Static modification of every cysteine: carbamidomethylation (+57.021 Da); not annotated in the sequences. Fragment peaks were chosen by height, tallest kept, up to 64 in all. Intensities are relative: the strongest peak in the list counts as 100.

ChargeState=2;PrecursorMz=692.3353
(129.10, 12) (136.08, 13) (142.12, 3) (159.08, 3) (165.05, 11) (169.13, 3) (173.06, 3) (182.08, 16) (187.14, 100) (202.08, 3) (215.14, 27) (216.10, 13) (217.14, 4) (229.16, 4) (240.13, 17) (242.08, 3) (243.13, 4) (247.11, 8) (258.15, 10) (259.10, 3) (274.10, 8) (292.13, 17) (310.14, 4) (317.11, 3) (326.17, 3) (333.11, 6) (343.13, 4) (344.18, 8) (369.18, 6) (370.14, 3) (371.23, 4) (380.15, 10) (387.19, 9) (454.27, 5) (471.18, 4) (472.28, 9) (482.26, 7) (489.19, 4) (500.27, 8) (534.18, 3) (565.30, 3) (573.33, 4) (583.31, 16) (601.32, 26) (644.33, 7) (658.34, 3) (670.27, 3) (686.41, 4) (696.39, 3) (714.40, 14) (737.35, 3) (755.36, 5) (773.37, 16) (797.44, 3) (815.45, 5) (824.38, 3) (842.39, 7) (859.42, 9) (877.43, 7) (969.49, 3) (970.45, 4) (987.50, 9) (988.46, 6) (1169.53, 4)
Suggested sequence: TIEKEITGDSQY [99%]
PTMs: none | Calculated mass: 1382.6565 Da | Precursor mass error: -0.4 ppm | Matched intensity: 71% | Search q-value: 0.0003 | Protein: NadR/Ttd14 AAA domain-containing protein (unc-132, O01619) | Location: 464-475 | Taxon: Caenorhabditis elegans | Order not shown by the fragments: T1-I2, G8-D9
Assignments:
187.14  a2
215.14  b2
601.32  b5
240.13  internal-EK-H2O
292.13  y2-H2O
583.31  b5-H2O
182.08  y1
714.40  b6
216.10  internal-SQ
136.08  Y immonium
258.15  internal-EK
380.15  y3-NH3
987.50  b9
387.19  internal-EKE
472.28  b4
500.27  internal-IEKE
344.18  b3
274.10  internal-TGD
369.18  internal-EKE-H2O
815.45  b7
454.27  b4-H2O
1169.53  y10
310.14  y2
371.23  internal-IEK
686.41  a6
243.13  internal-IE
573.33  a5
696.39  b6-H2O
326.17  b3-H2O
173.06  internal-GD
670.27  y6
797.44  b7-H2O
969.49  b9-H2O
159.08  internal-TG

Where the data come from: The analysed material came from Caenorhabditis elegans. Sample details: strain: syp-4::ha(ie29); gfp::cosa-1(meIs8); genotype: HA-tagged SYP-4, GFP-tagged COSA-1; material: meiotic nuclei from germline; time: young adult (48 hours after L1); medium: peptone-enriched nematode growth medium with E. coli OP50; treatment: bait: anti-HA antibody (SYP-4::HA); extract: anti-HA immunoprecipitation, in-gel digestion. The sample was digested using chymotrypsin.